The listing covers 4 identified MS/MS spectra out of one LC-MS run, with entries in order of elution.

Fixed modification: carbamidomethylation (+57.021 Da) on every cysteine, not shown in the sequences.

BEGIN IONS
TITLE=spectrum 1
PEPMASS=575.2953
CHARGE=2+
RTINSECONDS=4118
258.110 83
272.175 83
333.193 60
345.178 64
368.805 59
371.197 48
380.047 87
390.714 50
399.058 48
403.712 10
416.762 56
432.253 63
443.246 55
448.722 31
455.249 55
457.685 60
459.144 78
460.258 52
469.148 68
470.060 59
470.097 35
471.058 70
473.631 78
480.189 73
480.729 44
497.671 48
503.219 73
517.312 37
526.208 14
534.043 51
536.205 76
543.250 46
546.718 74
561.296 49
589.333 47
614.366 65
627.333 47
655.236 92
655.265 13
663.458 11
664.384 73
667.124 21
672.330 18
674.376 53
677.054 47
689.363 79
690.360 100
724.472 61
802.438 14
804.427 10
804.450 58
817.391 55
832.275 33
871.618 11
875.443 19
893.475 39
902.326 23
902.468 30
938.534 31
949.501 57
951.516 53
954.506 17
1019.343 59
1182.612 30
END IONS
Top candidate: EAFLQEVWK
Estimated probability: 90%
Competing matches: n/a
Mods: none | Formula: C55H80N12O15 | Calculated monoisotopic mass: 1148.5866 Da
Explained peaks: 333.193 is y2, 345.178 is y5 2+, 432.253 is y3, 561.296 is y4, 672.330 is y5-NH3, 689.363 is y5, 802.438 is y6, 817.391 is b7, 949.501 is y7

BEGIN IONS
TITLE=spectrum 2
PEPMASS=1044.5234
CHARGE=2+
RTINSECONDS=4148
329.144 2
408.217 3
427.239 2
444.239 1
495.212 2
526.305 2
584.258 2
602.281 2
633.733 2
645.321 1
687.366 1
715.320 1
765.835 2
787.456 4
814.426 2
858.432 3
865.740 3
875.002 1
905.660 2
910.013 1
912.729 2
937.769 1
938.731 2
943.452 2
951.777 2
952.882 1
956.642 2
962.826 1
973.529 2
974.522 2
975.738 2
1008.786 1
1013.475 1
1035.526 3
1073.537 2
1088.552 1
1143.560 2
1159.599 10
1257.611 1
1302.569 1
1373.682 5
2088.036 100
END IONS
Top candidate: AEATASALVDADADLEERLK
Estimated probability: 90%
Competing matches: n/a
Mods: none | Formula: C87H146N24O35 | Calculated monoisotopic mass: 2087.0382 Da
Explained peaks: 584.258 is b7-H2O, 602.281 is b7, 787.456 is y6, 814.426 is b9, 858.432 is y16 2+, 973.529 is y8, 1035.526 is precursor-H2O 2+, 1088.552 is y9, 1159.599 is y10, 1257.611 is y11-NH3, 1373.682 is y12, 2088.036 is precursor

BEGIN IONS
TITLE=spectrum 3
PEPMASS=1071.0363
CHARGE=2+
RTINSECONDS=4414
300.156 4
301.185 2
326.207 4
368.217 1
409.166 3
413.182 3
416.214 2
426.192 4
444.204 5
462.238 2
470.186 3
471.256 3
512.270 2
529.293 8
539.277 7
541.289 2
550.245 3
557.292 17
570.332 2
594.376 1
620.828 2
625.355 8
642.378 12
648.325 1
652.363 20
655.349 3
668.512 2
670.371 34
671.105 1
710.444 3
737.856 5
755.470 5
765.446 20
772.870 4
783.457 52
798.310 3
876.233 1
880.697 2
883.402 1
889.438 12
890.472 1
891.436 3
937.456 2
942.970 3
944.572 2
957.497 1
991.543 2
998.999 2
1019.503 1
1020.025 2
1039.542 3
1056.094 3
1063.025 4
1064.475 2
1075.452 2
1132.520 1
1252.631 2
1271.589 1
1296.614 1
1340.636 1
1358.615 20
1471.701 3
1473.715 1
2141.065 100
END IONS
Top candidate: SGLGELILPENEPGSSIM[+15.9949]PGK
Estimated probability: 90%
Competing matches: n/a
Mods: oxidation on M18 | Formula: C92H153N23O33S | Calculated monoisotopic mass: 2140.0722 Da
Explained peaks: 301.185 is y3, 416.214 is a5, 426.192 is b5-H2O, 444.204 is b5, 470.186 is internal PENE, 529.293 is a6, 539.277 is b6-H2O, 557.292 is b6, 642.378 is a7, 652.363 is b7-H2O, 670.371 is b7, 765.446 is b8-H2O, 783.457 is b8, 889.438 is y9, 991.543 is b10-H2O, 998.999 is y19 2+, 1132.520 is y11, 1252.631 is b12, 1358.615 is y13, 1471.701 is y14, 2141.065 is precursor

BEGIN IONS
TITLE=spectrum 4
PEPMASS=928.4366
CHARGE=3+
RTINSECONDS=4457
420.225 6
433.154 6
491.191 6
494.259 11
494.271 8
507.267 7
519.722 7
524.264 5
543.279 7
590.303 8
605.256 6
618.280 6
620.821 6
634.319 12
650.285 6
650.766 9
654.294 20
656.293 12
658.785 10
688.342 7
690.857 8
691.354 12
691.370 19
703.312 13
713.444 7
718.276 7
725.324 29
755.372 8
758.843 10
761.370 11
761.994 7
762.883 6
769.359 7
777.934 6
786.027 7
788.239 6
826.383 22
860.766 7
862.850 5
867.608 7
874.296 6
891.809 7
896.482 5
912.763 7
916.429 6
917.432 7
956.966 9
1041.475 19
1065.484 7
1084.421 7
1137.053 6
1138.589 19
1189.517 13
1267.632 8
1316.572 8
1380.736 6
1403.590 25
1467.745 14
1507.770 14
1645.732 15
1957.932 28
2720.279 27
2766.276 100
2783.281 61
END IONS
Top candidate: FEALAAHDALVELSGAM[+15.9949]NTTACSLM[+15.9949]K
Estimated probability: 90%
Competing matches: n/a
Mods: oxidation on M17 and oxidation on M25 | Formula: C117H191N31O41S3 | Calculated monoisotopic mass: 2782.2976 Da
Explained peaks: 494.259 is y4, 634.319 is b12 2+, 650.285 is y12-NH3 2+, 654.294 is y5, 658.785 is y12 2+, 690.857 is b13 2+, 691.354 is b13 2+ M+1, 725.324 is y6, 758.843 is y14 2+, 762.883 is b15 2+, 826.383 is y7, 1041.475 is y9, 1138.589 is b11, 1267.632 is b12, 1316.572 is y12, 1380.736 is b13, 1403.590 is y13, 1467.745 is b14, 1645.732 is y15, 1957.932 is b19

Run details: Derived from Bos taurus. The digesting enzyme was trypsin. Recorded on timsTOF.